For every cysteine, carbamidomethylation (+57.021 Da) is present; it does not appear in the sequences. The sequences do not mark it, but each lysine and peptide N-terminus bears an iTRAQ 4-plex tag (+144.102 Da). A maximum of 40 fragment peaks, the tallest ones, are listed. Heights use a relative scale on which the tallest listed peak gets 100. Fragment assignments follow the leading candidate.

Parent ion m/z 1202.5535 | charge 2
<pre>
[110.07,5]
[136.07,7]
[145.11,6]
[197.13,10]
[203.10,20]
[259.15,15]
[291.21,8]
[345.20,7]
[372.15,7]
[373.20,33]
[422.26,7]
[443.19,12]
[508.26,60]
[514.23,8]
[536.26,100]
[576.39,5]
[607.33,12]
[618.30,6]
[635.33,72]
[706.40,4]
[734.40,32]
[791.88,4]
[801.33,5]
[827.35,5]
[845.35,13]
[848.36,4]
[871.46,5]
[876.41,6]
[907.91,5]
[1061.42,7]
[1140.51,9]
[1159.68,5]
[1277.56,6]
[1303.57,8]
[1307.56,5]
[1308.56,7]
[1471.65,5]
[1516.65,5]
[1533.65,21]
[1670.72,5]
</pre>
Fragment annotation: 203.10 (y2), 1061.42 (y9), 1307.56 (y11), 1533.65 (y13), 1670.72 (y14), 259.15 (b1), 373.20 (b2), 536.26 (b3), 635.33 (b4), 734.40 (b5), 871.46 (b6), 618.30 (b4-NH3), 345.20 (a2), 508.26 (a3), 607.33 (a4), 706.40 (a5), 197.13 (internal-PV), 110.07 (H immonium), 136.07 (Y immonium), 145.11 (tag ion), 1308.56 (y11 isotope)
Peptide candidates:
1) NNYVVHPEFVSETCPVYPS, carrying a sodium ion in place of a proton (+21.982 Da) at an undetermined site	very likely, 90%
Taxon: Mus musculus | Neutral mass: 2403.092 Da

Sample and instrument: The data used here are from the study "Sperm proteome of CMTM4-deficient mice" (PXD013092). Sample from Mus musculus. The sample: material: sperm; itraq mix: Cmtm4 knockout and wild type. Protease for the digest: trypsin. Spectra from Q Exactive.